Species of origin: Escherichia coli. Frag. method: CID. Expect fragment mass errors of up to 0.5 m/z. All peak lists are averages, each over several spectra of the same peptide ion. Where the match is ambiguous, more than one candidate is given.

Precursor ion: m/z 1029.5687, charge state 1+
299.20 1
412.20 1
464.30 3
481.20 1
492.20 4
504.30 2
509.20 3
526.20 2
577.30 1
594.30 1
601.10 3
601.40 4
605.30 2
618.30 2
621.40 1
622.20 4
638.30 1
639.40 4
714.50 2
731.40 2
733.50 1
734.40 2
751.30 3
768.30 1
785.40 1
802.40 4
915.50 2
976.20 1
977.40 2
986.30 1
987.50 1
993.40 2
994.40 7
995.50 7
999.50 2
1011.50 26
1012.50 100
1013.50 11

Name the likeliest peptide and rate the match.
  NLALNIESR, 99%

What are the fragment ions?
1012.50: precursor-NH3
1011.50: precursor-H2O
802.40: y7
639.40: b6
915.50: y8
731.40: y6
618.30: y5